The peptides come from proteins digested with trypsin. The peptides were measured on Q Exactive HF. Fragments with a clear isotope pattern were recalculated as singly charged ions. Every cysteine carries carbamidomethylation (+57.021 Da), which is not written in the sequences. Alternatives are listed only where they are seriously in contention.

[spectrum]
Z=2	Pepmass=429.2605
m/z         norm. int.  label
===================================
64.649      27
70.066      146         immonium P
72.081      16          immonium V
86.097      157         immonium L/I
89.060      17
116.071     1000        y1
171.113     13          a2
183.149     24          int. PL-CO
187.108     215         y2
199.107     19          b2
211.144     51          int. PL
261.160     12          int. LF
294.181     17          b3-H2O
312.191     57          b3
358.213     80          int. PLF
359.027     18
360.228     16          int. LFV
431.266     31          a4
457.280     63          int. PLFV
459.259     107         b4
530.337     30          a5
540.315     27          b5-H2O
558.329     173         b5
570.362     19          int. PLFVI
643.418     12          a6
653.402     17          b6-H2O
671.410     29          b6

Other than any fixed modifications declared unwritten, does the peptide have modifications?
No, none to report.

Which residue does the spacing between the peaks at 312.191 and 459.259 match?
The difference is 147.068, which corresponds to phenylalanine (F), residue mass 147.068.

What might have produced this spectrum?
TPLFVIAP, 0.99

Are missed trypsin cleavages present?
No, none.

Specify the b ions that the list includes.
b2, b3, b4, b5 and b6.